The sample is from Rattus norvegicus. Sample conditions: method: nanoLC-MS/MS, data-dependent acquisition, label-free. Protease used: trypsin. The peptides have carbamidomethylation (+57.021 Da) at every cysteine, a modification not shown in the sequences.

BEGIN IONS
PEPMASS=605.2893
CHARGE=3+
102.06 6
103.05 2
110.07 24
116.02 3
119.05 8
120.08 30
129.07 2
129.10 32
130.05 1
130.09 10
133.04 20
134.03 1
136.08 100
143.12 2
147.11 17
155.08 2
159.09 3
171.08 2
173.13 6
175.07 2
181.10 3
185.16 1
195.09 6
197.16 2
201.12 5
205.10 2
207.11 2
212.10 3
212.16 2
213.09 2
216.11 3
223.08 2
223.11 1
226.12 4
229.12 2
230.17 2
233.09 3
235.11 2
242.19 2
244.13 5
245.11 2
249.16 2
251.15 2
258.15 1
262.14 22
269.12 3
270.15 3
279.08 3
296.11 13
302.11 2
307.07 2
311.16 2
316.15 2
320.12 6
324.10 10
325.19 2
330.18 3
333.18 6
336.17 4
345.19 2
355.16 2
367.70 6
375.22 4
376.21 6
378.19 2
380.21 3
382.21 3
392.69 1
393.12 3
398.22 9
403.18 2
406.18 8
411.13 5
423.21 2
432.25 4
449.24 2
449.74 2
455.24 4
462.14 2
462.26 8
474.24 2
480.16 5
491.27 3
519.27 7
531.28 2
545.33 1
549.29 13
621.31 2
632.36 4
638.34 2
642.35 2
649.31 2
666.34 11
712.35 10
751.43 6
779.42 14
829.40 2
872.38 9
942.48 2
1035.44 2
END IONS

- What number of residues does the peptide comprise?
  15 residues in total.

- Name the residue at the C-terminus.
  Lysine, i.e. K.

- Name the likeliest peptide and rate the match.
  FIHGPNLYCYSSIDK (high, 99%)

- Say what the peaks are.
  110.07  imm. H
120.08  imm. F
129.10  y1-H2O
130.09  y1-NH3
133.04  imm. C(cam)
136.08  imm. Y
147.11  y1
155.08  int. GP
173.13  int. SI-CO
175.07  int. SS
195.09  int. HG
201.12  int. SI
212.10  int. PN
229.12  int. ID
244.13  y2-H2O
245.11  y2-NH3
251.15  int. IH
262.14  y2
269.12  int. GPN
296.11  int. YC-CO
316.15  int. SID
324.10  int. YC
325.19  int. PNL
375.22  y3
380.21  b3-H2O
382.21  int. GPNL
393.12  int. CYS-H2O
398.22  b3
403.18  int. SSID
406.18  int. HGPN
411.13  int. CYS
455.24  b4
462.26  y4
531.28  y5-H2O
549.29  y5
638.34  a6
649.31  b6-NH3
666.34  b6
712.35  y6
751.43  a7
779.42  b7
872.38  y7
942.48  b8
1035.44  y8

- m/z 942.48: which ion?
  The peak at m/z 942.48 is assigned to b8, which represents the first 8 residues (FIHGPNLY), charge 1+.

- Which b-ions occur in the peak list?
  b3, b4, b6, b7 and b8.

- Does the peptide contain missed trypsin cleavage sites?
  Count: 0.

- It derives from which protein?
  Hemopexin (Hpx, P20059), residues 425 to 439.